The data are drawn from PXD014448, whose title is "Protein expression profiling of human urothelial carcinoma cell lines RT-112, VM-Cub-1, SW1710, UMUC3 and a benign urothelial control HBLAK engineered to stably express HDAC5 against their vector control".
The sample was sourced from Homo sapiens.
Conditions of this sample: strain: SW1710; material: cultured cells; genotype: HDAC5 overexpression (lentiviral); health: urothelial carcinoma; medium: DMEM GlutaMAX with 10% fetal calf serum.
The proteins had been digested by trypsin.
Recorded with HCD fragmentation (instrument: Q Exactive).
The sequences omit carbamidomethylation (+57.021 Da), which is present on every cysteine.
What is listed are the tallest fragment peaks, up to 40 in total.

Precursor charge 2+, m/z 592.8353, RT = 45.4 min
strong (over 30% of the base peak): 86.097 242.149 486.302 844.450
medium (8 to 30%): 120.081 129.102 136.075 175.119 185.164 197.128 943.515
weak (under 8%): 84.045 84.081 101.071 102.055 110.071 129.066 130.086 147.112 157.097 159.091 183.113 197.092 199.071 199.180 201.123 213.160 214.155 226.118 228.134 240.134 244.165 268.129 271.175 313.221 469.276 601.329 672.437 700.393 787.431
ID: GALVGSVDPTLR
Assignment confidence: 99%
Mods: none
Error: -0.0 ppm
Share of listed intensity explained: 77%
Backbone bonds with an ion: 8 of 11
Protein's organism: Homo sapiens
Peaks accounted for: y_1 175.119 | y_4 486.302 | y_5 601.329 | y_6 700.393 | y_7 787.431 | y_8 844.450 | y_9 943.515 | b_2 129.066 | b_3 242.149 | y_2-NH3 271.175 | y_4-NH3 469.276 | a_2 101.071 | a_3 214.155 | int(VG-CO) 129.102 | int(VG) 157.097 | int(LV-CO) 185.164 | int(LV) 213.160 | imm. L/I 86.097